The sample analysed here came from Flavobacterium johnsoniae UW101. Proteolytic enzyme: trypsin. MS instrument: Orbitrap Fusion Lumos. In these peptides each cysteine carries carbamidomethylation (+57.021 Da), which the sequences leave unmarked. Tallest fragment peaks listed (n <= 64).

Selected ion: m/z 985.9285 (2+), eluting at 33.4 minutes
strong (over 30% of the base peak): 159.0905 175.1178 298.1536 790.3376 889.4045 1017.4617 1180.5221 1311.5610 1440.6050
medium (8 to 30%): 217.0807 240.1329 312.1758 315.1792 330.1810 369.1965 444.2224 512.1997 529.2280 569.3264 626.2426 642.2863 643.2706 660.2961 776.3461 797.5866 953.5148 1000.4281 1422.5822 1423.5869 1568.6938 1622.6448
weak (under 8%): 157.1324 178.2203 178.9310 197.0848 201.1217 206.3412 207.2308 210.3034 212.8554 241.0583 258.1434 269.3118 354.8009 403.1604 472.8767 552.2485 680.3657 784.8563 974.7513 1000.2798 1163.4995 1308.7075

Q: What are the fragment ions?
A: y1 +R = 175.12 | y2 +H = 312.18 | y3 +G = 369.20 | y4 +C = 529.23 | y5 +N = 643.27 | y6 +F = 790.34 | y7 +V = 889.40 | y8 +Q = 1017.46 | y9 +Y = 1180.52 | y10 +M = 1311.56 | y11 +E = 1440.61 | y12 +K = 1568.69 | y12 2+ = 784.86 | b2 +TD = 217.08 | b3 +W = 403.16 | b5 +KE = 660.30 | y4-NH3 = 512.20 | y5-NH3 = 626.24 | y8-NH3 = 1000.43 | y11-H2O = 1422.58 | y11-NH3 = 1423.59 | y12-NH3 2+ = 776.35 | b5-H2O = 642.29 | b9-H2O = 1163.50 | internal-KE-H2O = 240.13 | internal-KE = 258.14 | internal-WK = 315.18 | internal-WKE = 444.22 | internal-KEMY = 552.25 | immonium W = 159.09

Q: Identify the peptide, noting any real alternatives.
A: TDWKEMYQVFNCGHR
Chance of being right: 99%

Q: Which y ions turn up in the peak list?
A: y1, y2, y3, y4, y5, y6, y7, y8, y9, y10, y11 and y12.

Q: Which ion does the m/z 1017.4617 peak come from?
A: For m/z 1017.4617, the assignment is y8: the last 8 residues (QVFNCGHR), charge 1+.

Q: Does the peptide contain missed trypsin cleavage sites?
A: The chain stayed uncut after K4, which makes 1.